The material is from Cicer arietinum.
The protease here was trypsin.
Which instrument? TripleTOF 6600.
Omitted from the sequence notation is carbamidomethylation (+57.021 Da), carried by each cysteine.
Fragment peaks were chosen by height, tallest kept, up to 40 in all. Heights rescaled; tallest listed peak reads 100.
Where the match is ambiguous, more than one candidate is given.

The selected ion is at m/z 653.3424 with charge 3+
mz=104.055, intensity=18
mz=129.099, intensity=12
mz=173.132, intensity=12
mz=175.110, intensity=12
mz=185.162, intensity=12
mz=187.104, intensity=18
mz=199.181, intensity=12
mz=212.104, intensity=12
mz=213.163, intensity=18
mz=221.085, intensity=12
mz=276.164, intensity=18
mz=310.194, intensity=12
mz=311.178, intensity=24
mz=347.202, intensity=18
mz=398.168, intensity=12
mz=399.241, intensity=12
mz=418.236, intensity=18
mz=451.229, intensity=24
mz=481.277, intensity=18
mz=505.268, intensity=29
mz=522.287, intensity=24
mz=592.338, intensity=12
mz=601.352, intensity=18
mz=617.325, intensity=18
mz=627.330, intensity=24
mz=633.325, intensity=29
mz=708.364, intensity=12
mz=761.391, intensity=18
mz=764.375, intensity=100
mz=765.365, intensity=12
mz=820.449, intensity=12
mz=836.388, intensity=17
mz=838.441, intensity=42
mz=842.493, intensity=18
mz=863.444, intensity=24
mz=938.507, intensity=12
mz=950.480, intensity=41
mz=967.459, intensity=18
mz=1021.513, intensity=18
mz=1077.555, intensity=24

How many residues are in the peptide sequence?
20 residues.

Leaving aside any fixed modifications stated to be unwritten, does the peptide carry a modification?
No, there is none to report.

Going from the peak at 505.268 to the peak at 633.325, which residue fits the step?
It works out to 128.057, which fits glutamine (Q) (residue mass 128.059).

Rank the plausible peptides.
1. VLGQTQPGGVASVMQSAATR (prob. 99%)

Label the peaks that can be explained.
{"276.16": "y2", "347.20": "y3", "418.24": "y4", "505.27": "y5", "633.33": "y6", "764.38": "y7", "863.44": "y8", "950.48": "y9", "1021.51": "y10", "213.16": "b2", "838.44": "b9", "481.28": "b5-H2O", "1077.56": "b12-H2O", "185.16": "a2", "212.10": "internal-PGG", "104.06": "imm. M"}

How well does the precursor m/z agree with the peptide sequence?
Calc. m/z 653.3423, error +0.1 ppm.

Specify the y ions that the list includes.
y2, y3, y4, y5, y6, y7, y8, y9 and y10.